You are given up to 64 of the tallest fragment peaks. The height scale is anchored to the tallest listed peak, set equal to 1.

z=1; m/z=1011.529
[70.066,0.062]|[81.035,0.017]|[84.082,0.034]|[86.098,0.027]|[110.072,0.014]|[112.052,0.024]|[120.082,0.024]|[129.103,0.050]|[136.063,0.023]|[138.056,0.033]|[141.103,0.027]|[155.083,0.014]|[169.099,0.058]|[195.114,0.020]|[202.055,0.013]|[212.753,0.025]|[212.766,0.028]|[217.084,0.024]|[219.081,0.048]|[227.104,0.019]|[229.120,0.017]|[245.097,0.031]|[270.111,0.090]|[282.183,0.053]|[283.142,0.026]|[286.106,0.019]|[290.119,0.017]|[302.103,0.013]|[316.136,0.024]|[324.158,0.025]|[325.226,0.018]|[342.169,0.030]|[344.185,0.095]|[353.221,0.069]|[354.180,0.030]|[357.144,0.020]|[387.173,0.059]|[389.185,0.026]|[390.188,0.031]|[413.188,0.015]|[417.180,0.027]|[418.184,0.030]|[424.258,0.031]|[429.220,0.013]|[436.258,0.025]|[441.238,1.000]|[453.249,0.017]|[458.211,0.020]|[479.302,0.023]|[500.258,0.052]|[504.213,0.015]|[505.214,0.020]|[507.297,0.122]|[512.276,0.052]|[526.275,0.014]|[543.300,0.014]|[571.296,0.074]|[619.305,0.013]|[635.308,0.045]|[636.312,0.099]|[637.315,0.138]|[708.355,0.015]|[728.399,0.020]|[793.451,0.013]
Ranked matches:
1. AM[+15.9949]PALAPPEV 99%
Modifications: oxidation on M2 | Calculated monoisotopic mass: 1010.5107 Da | Cleavages seen: 6 of 9 | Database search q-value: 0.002 | Protein match: GTP-binding nuclear protein Ran (RAN, P62826) | Position in protein: 178-187 | Taxon: Homo sapiens | Observed mass: 1010.522 Da | Residues the ladder does not order: A1-M2, P8-V10
Explained peaks: imm P = 70.07; imm L/I = 86.10; int. PA-CO = 141.10; b2-CH4SO = 155.08; int. PA = 169.10; int. PP = 195.11; b2 = 219.08; int. PE = 227.10; y2-H2O = 229.12; int. M[+15.9949]P = 245.10; int. PAL = 282.18; b3 = 316.14; int. PPE = 324.16; y3 = 344.19; int. PALA = 353.22; b4 = 387.17; int. M[+15.9949]PAL = 429.22; b5-CH4SO = 436.26; y4 = 441.24; b5 = 500.26; b6-CH4SO = 507.30; y5 = 512.28; a6 = 543.30; b6 = 571.30; y8 = 793.45

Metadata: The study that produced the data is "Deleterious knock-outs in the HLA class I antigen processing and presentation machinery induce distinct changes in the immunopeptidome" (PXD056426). Sampled organism(s): Homo sapiens. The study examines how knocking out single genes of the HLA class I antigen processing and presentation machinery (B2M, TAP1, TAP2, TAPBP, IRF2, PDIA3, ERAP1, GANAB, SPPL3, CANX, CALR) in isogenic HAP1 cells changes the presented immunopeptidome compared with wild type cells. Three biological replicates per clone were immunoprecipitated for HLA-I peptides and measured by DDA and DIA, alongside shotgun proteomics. Recorded for this sample: strain: HAP1; material: cultured cells; extract: HLA class I immunopeptides (W6/32 immunoprecipitation). The peptides were not produced by a protease digestion step. For these measurements the instrument was Q Exactive HF and fragmentation was done by HCD.